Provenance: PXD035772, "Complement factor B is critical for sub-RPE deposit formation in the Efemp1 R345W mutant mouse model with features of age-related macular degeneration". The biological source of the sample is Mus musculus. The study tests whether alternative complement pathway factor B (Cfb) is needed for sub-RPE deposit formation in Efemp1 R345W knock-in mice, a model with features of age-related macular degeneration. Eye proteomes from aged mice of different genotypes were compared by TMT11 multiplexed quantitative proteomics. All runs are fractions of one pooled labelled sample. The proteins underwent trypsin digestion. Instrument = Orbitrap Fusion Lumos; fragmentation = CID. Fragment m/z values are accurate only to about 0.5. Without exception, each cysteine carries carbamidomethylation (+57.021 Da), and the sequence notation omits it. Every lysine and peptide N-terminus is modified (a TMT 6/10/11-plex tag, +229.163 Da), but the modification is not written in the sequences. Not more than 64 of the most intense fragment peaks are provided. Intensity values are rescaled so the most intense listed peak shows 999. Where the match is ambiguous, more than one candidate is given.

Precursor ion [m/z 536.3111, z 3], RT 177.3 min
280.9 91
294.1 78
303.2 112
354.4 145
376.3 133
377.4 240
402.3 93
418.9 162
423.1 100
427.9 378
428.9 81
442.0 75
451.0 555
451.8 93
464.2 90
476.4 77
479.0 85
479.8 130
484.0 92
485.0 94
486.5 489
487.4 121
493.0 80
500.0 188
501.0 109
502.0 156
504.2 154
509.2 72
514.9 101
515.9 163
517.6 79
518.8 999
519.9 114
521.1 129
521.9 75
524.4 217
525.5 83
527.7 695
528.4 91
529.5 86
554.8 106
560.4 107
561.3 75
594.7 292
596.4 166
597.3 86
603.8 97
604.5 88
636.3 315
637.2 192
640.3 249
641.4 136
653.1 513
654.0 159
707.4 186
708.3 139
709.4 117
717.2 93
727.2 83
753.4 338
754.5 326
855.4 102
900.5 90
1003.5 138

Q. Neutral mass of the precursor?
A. 1605.911 Da, from (m/z − 1.00728) × 3.

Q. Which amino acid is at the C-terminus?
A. Arginine, symbol R.

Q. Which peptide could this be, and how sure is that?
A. TVPLLFASM[Oxidation]VQR
Est. probability: 99%

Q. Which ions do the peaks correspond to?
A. 303.2 -> y2 or a1 | 354.4 -> y6++ | 402.3 -> y3 or a2 | 427.9 -> y7++ | 442.0 -> b6-H2O++ | 451.0 -> b6++ | 486.5 -> b7++ | 509.2 -> b3-H2O | 603.8 -> b9++ | 636.3 -> y5 | 640.3 -> b4 | 641.4 -> b4 isotope | 653.1 -> b10++ | 707.4 -> y6 | 717.2 -> b11++ | 753.4 -> b5 | 900.5 -> b6

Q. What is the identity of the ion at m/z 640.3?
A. Identity of m/z 640.3: b4 - the first 4 residues (TVPL), charge 1+.

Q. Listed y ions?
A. y5, y6 and y7.

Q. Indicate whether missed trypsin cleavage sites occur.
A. No missed sites.

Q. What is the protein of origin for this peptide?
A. Long-chain fatty acid transport protein 4 (Slc27a4, Q91VE0), residues 75 to 86.